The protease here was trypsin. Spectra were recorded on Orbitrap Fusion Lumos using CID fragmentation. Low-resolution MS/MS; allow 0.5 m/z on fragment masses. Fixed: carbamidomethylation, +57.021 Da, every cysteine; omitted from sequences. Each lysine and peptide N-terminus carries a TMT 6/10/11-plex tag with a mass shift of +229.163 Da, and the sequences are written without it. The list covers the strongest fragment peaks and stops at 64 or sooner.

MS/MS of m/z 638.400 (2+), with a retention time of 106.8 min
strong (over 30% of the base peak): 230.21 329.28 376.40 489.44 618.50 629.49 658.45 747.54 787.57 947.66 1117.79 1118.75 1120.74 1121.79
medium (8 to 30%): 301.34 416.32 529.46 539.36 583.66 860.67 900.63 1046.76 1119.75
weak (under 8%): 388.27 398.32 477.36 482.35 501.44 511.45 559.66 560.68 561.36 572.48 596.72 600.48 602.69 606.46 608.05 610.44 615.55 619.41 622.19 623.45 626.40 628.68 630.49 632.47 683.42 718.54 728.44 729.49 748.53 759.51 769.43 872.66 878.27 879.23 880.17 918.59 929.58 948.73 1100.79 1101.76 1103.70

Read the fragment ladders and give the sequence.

The precursor appears at m/z 638.400 with charge 2+; its neutral mass is 1274.785 Da.

y-ion ladder, read starting at the C-terminus, from H2O plus a proton (19.018):
y1 376.40: +357.38 = K(+229.16)
y2 489.44: +113.04 = L/I
y3 618.50: +129.06 = E
y4 747.54: +129.04 = E
y5 860.67: +113.13 = L/I
y6 947.66: +86.99 = S
MH+ - last y ion: 328.13 = V with the terminal +229.16

b ions in order from the N-terminus, measured from a proton (1.007):
b1 329.28: +328.27 = V with the terminal +229.16
b2 416.32: +87.04 = S
b3 529.46: +113.14 = L/I
b4 658.45: +128.99 = E
b5 787.57: +129.12 = E
b6 900.63: +113.06 = L/I
The whole peptide (MH+ - H2O) lies 357.15 above the last b ion, matching K(+229.16)

Calculated mass 1274.785 Da; matched peptide VSLEELK. Caveat: nothing in these steps tells L from I.

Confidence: 99%
Assigned peaks:
a1: 301.34
b1: 329.28
y1: 376.40
b2-H2O: 398.32
b2: 416.32
y2: 489.44
a3: 501.44
b3-H2O: 511.45
b3: 529.46
y3-H2O: 600.48
y3: 618.50
y3 M+1: 619.41
precursor-H2O^2+: 629.49
b4: 658.45
y4-H2O: 729.49
y4: 747.54
y4 M+1: 748.53
a5: 759.51
b5-H2O: 769.43
b5: 787.57
y5: 860.67
a6: 872.66
b6: 900.63
y6-H2O: 929.58
y6: 947.66
y6 M+1: 948.73